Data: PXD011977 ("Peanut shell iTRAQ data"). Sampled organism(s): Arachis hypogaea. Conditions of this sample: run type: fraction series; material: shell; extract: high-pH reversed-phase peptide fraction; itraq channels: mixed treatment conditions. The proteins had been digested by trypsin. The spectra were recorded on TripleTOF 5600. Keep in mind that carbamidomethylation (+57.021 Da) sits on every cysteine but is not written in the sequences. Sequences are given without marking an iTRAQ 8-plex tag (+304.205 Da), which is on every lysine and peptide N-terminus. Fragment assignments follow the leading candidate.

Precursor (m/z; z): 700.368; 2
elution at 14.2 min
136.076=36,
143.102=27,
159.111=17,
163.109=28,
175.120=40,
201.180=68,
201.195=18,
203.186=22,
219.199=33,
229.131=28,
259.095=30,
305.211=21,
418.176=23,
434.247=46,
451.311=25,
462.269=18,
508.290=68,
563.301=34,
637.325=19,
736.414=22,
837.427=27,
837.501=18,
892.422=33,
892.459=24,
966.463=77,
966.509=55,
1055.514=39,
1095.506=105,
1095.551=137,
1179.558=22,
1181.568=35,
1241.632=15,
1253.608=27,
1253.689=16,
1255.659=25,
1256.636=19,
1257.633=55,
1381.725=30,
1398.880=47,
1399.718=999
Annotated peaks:
mz,ion
136.076,Imm-Y
175.120,y1
229.131,y2-17
508.290,y4
563.301,b2
637.325,y5
892.459,b5
1055.514,b6
Proposed peptide: EETVEYVAR
Probability: 0.90
Calculated monoisotopic mass: 1398.7298 Da
Share of listed intensity explained: 12%
Bonds covered: 5 of 8
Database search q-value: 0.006
Measured neutral mass: 1398.721 Da